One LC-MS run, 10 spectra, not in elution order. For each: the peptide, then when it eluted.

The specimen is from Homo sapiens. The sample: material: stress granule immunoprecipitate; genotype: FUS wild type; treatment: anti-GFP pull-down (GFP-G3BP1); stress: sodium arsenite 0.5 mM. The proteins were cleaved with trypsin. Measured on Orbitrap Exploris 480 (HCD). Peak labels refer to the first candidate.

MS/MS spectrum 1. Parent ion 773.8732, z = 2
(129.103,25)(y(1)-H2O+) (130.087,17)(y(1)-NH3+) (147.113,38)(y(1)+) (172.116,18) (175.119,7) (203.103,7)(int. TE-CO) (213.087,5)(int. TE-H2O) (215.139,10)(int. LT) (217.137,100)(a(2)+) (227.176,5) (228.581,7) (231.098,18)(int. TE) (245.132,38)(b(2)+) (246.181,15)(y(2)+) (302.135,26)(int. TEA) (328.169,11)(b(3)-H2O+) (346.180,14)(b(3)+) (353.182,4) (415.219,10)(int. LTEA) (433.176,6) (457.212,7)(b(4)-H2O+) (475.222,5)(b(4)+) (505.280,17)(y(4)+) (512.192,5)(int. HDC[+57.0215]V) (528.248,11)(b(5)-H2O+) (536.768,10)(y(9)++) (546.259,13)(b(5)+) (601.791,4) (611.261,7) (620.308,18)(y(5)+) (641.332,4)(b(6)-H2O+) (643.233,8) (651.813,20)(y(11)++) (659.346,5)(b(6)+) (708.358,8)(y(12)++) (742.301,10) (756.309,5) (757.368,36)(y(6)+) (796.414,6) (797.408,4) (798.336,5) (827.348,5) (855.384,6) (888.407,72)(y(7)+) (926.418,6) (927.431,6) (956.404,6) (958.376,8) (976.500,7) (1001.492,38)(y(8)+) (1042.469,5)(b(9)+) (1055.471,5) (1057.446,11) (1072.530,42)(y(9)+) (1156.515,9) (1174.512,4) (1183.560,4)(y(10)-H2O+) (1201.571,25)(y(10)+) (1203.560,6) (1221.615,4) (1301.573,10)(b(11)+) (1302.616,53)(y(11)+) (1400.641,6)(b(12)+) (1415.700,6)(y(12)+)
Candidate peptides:
* MLTEAIMHDC[+57.0215]VVK - 99%
Retention time: 26.7 min

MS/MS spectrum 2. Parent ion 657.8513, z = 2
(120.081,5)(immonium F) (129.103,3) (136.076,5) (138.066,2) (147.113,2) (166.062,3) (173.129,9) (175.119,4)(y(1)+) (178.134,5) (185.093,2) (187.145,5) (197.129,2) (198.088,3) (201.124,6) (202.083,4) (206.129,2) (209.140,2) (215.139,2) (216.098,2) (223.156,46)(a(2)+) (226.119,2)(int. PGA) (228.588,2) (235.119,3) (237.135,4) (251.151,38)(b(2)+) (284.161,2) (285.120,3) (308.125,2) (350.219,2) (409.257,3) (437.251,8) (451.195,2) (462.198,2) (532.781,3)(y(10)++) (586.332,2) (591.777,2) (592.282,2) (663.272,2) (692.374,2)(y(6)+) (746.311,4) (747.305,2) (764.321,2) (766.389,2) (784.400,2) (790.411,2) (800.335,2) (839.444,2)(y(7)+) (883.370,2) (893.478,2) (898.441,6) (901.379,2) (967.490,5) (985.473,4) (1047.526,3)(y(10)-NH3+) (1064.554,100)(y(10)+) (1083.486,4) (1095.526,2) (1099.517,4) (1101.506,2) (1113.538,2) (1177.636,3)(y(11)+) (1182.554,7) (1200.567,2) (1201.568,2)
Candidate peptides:
* HLPGAFFLGAER - 99%
Retention time: 32.5 min

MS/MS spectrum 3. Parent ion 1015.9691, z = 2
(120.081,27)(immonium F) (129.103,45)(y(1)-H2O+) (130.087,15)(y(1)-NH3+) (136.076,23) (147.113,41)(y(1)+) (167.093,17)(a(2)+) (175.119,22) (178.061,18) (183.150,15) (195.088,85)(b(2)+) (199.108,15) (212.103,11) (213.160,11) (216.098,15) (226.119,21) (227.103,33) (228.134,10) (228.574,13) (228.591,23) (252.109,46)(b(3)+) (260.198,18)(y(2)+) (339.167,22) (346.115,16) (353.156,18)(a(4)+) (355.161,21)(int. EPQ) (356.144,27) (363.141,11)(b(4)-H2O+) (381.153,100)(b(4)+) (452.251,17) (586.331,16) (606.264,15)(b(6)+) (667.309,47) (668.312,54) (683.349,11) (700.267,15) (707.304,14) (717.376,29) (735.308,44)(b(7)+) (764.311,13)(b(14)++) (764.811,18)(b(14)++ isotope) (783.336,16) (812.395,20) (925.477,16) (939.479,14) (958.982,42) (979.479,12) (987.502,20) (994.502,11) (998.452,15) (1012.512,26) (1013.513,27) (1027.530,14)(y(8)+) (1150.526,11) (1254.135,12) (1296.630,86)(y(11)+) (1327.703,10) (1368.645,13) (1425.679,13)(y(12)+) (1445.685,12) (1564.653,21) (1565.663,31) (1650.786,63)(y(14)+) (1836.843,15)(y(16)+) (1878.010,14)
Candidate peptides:
* GHGEPQEPGDDFFNMLIK - 99%
Retention time: 39.0 min

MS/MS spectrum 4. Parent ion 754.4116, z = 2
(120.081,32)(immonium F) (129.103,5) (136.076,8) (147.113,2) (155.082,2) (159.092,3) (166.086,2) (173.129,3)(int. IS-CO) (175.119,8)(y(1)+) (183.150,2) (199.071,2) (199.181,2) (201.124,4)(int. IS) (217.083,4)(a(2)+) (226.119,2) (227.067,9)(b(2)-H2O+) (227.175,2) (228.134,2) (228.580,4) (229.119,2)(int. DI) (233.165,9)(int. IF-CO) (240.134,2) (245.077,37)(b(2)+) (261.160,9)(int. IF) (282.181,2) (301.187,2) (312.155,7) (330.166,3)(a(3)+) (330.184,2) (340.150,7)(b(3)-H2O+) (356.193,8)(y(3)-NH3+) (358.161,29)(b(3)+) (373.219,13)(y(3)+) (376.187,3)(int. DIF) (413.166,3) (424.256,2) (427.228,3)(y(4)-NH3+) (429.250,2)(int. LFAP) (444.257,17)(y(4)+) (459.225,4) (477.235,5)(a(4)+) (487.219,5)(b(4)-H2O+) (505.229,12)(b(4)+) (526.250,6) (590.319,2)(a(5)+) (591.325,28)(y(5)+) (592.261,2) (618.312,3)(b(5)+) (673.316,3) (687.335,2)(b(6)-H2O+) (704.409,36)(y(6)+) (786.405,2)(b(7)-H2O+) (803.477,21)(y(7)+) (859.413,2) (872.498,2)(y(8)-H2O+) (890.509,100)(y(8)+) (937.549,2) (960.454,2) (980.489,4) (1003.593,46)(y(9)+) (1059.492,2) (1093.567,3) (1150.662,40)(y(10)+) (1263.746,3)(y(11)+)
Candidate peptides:
* EDIFISVLFAPTR - 99%
Retention time: 43.0 min

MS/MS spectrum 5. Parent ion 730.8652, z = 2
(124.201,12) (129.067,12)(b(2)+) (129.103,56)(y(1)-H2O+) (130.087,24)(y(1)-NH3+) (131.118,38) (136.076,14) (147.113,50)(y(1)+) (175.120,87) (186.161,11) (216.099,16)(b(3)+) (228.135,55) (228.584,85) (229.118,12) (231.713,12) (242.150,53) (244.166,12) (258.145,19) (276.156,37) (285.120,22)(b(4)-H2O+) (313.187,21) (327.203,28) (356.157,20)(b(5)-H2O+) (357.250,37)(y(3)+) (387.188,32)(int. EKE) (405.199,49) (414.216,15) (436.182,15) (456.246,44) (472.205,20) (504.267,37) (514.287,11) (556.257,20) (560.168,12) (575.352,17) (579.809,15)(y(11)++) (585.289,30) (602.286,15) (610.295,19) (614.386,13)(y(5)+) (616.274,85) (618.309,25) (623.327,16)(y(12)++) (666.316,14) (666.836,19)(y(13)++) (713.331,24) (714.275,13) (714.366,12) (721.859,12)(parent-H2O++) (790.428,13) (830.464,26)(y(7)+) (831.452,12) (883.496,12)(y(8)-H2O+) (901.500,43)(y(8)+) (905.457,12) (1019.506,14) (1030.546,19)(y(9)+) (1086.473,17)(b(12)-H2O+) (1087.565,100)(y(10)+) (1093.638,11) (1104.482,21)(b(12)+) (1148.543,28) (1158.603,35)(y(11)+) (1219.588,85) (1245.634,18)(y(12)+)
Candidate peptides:
* GASSAGEASEKEPLK - 99%
Retention time: 14.9 min

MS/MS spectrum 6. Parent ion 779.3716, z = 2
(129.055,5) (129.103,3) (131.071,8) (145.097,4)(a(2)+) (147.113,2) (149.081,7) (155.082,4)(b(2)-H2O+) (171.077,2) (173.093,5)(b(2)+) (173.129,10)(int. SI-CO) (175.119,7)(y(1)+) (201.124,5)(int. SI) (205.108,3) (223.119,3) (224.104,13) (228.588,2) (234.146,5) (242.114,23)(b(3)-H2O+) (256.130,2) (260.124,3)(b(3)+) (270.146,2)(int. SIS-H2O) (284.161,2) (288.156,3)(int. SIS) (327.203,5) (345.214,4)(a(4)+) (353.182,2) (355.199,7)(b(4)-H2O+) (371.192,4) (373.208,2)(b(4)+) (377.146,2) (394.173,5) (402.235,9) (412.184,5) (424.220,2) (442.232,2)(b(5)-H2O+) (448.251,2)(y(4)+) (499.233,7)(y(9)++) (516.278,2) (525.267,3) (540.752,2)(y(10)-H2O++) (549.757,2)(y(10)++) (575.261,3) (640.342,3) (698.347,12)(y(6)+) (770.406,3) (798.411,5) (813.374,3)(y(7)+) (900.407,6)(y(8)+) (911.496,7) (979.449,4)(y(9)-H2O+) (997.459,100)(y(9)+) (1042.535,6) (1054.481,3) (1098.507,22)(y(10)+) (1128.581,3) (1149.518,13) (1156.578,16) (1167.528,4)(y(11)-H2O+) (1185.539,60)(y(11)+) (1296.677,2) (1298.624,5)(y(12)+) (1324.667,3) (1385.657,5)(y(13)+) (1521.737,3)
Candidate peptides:
* ATSISTPSDSYSSVR - 99%
Retention time: 20.7 min

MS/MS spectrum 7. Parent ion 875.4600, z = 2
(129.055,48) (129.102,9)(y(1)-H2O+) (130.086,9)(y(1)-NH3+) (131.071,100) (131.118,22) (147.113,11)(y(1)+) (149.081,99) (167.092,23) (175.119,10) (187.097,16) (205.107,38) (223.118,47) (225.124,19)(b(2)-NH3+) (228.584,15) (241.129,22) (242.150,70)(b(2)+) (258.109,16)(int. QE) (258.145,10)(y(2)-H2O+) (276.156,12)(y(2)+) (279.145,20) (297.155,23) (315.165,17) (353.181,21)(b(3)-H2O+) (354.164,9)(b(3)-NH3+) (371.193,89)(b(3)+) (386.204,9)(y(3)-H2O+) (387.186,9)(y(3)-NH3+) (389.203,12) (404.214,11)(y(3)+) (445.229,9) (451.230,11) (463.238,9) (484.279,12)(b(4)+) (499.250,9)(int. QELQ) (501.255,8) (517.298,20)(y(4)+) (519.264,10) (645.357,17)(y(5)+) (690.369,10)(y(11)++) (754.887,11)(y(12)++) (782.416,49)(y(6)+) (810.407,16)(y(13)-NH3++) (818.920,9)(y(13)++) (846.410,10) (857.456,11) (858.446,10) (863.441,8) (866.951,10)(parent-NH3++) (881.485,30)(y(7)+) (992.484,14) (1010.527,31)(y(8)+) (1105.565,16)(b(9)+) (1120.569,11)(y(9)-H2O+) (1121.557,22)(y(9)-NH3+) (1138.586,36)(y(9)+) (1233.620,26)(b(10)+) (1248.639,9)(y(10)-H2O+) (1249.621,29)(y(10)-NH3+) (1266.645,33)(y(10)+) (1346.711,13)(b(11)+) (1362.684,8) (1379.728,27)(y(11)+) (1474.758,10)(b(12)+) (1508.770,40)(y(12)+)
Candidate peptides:
* IQELQQEVHQLQEK - 99%
Retention time: 23.8 min

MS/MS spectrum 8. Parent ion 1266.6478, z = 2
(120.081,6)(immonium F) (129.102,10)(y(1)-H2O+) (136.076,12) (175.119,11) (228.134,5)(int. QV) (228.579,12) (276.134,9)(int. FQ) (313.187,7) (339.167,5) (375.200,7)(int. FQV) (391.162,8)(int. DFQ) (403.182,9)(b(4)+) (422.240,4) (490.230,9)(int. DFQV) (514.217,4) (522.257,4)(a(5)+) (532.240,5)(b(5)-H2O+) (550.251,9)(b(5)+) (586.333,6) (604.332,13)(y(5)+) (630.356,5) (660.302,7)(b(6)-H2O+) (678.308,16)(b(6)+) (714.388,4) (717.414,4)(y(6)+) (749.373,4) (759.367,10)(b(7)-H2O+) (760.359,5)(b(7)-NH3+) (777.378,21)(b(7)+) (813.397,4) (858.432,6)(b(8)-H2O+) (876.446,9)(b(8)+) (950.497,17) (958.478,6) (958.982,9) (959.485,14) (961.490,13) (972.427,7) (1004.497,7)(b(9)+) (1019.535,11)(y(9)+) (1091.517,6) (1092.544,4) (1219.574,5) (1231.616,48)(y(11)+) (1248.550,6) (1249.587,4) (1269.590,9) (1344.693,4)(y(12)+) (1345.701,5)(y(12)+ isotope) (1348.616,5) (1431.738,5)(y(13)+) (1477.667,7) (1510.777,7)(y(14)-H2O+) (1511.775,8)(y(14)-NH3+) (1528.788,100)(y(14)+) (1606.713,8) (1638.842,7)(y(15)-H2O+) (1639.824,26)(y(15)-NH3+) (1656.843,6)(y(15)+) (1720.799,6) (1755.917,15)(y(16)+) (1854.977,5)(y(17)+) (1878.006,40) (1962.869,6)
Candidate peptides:
* SSLDFQVVQPSLPDSNTITQDLK - 99%
Likely interfering peptide: IAQLEEELEEEQSNMELLNDR (2+, m/z 1266.59): y(1)+ 175.119, b(3)+ 313.187, y(5)+ 630.356, b(7)+ 813.397, y(9)+ 1091.517, y(10)+ 1219.574, y(11)+ 1348.616, y(12)+ 1477.667
Retention time: 38.0 min

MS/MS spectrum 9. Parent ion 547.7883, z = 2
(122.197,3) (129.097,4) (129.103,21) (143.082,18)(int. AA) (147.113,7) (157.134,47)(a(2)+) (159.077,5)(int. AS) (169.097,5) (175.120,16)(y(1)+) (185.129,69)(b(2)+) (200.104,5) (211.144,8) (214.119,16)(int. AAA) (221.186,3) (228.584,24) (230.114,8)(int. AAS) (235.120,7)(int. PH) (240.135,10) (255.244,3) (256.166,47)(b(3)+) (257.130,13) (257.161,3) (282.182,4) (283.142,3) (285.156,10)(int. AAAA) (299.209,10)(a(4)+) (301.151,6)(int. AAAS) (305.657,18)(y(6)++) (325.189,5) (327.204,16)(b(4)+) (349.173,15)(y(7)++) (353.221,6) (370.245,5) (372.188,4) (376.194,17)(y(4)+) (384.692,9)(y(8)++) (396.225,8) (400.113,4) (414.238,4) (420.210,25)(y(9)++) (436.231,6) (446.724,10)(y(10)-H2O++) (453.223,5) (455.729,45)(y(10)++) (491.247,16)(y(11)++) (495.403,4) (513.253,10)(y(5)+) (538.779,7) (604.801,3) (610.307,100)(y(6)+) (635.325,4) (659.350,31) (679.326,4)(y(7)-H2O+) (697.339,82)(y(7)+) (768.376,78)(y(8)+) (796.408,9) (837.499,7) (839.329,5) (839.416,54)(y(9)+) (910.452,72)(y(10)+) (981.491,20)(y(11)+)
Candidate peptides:
* LAAAASPHSGGR - 99%
Retention time: 13.3 min

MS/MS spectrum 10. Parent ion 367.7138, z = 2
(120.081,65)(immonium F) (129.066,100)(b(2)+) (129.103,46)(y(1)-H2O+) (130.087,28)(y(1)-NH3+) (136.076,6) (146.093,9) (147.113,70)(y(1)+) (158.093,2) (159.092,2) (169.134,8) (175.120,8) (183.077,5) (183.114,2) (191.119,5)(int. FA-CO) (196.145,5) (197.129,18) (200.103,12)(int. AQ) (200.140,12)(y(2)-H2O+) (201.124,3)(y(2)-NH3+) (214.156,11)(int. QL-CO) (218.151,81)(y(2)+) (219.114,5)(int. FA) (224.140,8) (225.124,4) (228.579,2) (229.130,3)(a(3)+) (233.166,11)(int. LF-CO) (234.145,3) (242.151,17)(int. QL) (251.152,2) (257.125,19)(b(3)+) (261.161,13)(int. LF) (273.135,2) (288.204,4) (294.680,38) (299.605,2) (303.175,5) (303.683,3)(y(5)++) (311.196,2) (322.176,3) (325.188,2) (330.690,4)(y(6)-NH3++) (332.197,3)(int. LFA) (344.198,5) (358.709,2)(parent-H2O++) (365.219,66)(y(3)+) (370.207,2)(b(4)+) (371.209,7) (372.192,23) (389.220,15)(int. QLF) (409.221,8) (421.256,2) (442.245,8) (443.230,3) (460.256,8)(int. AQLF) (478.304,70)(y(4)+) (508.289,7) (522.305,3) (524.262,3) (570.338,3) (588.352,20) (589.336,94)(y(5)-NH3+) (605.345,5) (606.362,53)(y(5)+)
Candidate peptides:
* GAQLFAK - 98%
Retention time: 18.6 min